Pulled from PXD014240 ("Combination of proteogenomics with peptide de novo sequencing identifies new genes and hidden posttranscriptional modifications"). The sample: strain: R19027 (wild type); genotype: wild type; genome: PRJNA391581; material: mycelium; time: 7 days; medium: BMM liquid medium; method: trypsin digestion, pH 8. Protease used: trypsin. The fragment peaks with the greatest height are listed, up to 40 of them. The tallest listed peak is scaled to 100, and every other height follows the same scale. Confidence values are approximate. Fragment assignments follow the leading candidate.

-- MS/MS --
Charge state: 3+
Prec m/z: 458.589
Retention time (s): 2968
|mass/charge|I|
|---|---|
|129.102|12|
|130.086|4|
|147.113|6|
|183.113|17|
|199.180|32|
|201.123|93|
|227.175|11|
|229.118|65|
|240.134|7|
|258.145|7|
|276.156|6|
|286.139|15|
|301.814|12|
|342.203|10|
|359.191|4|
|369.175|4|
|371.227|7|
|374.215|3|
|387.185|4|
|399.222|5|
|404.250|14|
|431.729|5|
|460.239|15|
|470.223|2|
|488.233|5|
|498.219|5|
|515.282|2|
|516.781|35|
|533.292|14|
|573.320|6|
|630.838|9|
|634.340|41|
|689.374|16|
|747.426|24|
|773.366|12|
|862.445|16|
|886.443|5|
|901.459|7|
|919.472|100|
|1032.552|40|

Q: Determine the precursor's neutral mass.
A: 1372.745 Da. Working: subtract the proton mass 1.00728 from the m/z, then multiply by 3.

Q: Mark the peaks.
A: y(1) at 147.113, y(2) at 276.156, y(3) at 404.250, y(4) at 533.292, y(5) at 634.340, y(6) at 747.426, y(6)²⁺ at 374.215, y(7) at 862.445, y(7)²⁺ at 431.729, y(8) at 919.472, y(8)²⁺ at 460.239, y(9) at 1032.552, y(9)²⁺ at 516.781, y(10)²⁺ at 573.320, y(11)²⁺ at 630.838, b(2) at 229.118, b(3) at 342.203, y(1)-H2O at 129.102, y(1)-NH3 at 130.086, y(2)-H2O at 258.145, y(4)-H2O at 515.282, y(8)-H2O at 901.459, a(2) at 201.123, internal IL-CO at 199.180, internal IL at 227.175, internal LGD at 286.139, internal TEK at 359.191, internal EKE-H2O at 369.175, internal EKE at 387.185, internal DILG at 399.222, internal TEKE at 488.233

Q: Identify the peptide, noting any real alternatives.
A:
* IDILGDITEKEK	0.99

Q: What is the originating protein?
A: Malate dehydrogenase (SMACR_07106, A0A8S8ZPP0), residues 292 to 303.

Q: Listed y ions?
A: y1, y2, y3, y4, y5, y6, y7, y8, y9, y10 and y11.

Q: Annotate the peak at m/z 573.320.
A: What appears at m/z 573.320 is y(10)²⁺, namely the last 10 residues (ILGDITEKEK), charge 2+.